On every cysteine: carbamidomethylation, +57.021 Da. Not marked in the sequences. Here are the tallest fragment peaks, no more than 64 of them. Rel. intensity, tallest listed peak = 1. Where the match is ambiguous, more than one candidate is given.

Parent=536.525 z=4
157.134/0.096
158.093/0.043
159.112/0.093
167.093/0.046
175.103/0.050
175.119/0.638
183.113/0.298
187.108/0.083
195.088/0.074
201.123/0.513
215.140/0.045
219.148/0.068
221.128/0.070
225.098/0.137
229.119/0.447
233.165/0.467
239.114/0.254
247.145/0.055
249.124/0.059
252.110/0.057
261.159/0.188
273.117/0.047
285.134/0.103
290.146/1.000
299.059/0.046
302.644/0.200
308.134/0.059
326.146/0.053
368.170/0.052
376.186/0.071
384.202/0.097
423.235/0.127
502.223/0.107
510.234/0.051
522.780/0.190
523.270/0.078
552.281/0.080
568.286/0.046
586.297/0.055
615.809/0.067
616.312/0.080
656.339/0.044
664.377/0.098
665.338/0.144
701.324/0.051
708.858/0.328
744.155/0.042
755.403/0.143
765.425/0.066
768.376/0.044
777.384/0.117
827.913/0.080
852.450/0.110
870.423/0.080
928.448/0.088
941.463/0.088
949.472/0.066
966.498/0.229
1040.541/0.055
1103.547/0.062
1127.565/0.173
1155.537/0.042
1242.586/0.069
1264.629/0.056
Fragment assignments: y1 175.119, y2 290.146, y4 502.223, y9(2+) 522.780, y11(2+) 615.809, y12(2+) 665.338, y13(2+) 708.858, y14(2+) 777.384, y15(2+) 827.913, y15(3+) 552.281, b2 229.119, y1-NH3 158.093, y2-NH3 273.117, y8-NH3 928.448, y12-H2O(2+) 656.339, y14-H2O(2+) 768.376, y17-NH3(2+) 949.472, b9-H2O 966.498, a2 201.123, internal-SV-CO 159.112, internal-SV 187.108, internal-FT-CO 221.128, internal-HS 225.098, internal-LF-CO 233.165, internal-TH 239.114, internal-FT 249.124, internal-LF 261.159, internal-THS-H2O 308.134, internal-THS 326.146, internal-DLF 376.186, y11(2+) iso1 616.312
Peptide: LDLFTHSVADVSSLRPDDR [near certain, 99%]
Formula: C92H147N27O32 | Calculated monoisotopic mass: 2142.0705 Da | Explained intensity: 68% | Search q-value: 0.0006 | Protein match: F-actin-capping protein subunit alpha (EmuJ_000989000, A0A068YFS1) | Residues: 95-113 | Organism: Echinococcus multilocularis | Precursor neutral mass: 2142.071 Da | Order not fixed by the main ion series: L1-D2, L3-F4, A9-D10, V11-R15, P16-D17

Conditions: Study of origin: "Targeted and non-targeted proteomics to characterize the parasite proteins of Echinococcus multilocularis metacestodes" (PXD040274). Sampled organism(s): Echinococcus multilocularis. Sample conditions: material: metacestode vesicle tissue; method: nanoLC C18, Q Exactive, data-dependent label-free. The proteins underwent trypsin digestion. Fragmentation was carried out by HCD.